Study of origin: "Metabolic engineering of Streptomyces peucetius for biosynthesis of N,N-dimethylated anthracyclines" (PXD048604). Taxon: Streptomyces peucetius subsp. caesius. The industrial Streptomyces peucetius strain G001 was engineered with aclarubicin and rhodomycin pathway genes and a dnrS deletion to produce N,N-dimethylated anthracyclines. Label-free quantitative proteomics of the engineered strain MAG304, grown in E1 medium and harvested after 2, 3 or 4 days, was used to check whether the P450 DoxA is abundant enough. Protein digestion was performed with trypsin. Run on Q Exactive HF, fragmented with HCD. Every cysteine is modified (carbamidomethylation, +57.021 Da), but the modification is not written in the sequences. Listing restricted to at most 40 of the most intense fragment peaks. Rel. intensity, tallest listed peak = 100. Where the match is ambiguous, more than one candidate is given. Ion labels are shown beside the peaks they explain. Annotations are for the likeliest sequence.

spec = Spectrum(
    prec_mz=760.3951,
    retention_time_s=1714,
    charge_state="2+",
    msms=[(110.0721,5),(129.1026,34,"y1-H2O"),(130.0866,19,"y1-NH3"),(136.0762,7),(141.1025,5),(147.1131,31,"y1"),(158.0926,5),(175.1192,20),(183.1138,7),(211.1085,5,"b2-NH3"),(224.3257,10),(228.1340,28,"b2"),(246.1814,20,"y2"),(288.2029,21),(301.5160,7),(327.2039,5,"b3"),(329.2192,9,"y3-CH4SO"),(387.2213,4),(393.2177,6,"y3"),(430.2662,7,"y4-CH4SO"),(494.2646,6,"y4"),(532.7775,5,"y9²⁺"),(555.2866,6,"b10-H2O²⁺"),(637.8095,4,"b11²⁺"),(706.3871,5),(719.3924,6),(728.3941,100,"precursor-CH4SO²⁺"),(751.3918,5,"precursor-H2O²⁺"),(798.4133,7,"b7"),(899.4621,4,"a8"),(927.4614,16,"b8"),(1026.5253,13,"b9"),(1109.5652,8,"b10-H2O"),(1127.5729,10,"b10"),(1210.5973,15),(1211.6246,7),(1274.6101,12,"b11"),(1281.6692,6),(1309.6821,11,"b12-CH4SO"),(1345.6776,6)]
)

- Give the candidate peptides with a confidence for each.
  LNVEARDEVTM(+15.99)VK (confident)